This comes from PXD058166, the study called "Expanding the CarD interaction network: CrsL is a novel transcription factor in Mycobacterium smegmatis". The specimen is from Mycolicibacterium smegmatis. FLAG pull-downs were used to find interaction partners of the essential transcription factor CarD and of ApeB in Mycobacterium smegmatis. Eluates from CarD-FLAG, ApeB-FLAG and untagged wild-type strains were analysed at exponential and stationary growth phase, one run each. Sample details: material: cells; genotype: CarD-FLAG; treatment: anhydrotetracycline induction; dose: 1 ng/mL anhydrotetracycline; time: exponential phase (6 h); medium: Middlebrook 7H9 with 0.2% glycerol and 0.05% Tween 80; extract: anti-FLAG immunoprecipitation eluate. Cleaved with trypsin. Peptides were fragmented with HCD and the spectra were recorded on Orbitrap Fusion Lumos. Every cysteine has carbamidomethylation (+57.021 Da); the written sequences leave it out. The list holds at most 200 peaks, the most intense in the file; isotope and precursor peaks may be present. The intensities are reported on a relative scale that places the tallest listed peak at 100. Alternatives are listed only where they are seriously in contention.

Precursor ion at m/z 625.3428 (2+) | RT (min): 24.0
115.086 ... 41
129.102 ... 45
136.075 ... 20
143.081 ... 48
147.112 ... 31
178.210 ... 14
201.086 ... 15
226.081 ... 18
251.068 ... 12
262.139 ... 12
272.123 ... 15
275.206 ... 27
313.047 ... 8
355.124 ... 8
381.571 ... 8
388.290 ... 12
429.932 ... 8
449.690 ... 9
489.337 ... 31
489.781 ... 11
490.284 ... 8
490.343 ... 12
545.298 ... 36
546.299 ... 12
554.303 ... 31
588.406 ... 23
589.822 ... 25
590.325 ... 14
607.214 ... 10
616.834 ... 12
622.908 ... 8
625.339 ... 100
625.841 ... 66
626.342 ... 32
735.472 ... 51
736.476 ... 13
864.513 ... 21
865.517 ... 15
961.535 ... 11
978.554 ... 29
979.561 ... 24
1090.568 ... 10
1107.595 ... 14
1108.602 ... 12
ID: AAENEFVTLKK [high]
PTMs: none; Monoisotopic mass: 1248.6714 Da; Precursor mass error: -0.3 ppm
Peak assignments: 147.112 y1, 275.206 y2, 388.290 y3, 489.337 y4, 588.406 y5, 735.472 y6, 864.513 y7, 978.554 y8, 489.781 y8++, 1107.595 y9, 554.303 y9++, 589.822 y10++, 143.081 b2, 272.123 b3, 129.102 y1-H2O, 961.535 y8-NH3, 1090.568 y9-NH3, 545.298 y9-H2O++, 115.086 a2, 625.339 prec++, 201.086 internal AE, 490.284 y8++ 13C, 490.343 y4 13C, 590.325 y10++ 13C, 625.841 prec++ 13C, 626.342 prec++ 13C2, 736.476 y6 13C, 865.517 y7 13C, 979.561 y8 13C, 1108.602 y9 13C